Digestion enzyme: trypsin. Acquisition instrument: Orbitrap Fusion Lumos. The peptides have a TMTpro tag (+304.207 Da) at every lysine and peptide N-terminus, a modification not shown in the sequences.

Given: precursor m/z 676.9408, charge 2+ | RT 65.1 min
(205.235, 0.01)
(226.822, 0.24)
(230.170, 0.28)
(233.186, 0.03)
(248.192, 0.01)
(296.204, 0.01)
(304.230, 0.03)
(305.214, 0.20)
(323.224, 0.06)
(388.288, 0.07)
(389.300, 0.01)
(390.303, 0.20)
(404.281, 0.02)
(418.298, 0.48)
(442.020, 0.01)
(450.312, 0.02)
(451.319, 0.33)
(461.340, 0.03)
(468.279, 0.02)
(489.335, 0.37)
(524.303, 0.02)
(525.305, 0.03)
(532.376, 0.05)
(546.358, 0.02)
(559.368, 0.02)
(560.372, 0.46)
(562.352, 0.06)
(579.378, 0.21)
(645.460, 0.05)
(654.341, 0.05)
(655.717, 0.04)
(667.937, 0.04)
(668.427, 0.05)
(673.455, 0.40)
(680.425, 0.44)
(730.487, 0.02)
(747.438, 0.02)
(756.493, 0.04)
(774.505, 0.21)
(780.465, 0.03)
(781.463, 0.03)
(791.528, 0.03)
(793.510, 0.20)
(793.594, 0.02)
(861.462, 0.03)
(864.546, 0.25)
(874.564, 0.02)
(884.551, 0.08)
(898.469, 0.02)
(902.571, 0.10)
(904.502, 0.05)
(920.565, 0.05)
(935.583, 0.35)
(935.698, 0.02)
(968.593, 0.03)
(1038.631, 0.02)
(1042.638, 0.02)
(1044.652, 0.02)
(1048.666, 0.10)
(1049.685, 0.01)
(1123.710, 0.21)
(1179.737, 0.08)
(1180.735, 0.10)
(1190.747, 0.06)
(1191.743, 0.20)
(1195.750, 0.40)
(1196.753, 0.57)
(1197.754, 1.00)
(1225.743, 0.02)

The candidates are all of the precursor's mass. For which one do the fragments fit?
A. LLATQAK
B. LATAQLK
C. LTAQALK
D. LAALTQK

Candidate D, LAALTQK.

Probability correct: 99%
Peak assignments: b1 = 418.298, b3 = 560.372, y3 = 680.425, b4 = 673.455, b2 = 489.335, y6 = 935.583, y1 = 451.319, y5 = 864.546, b5 = 774.505, y2 = 579.378, y4 = 793.510, whole tag = 305.214, a1 = 390.303, b6-H2O = 884.551, y2-NH3 = 562.352, p-NH3++ = 668.427, a4 = 645.460, a3 = 532.376, b5-H2O = 756.493, p-H2O++ = 667.937, a2 = 461.340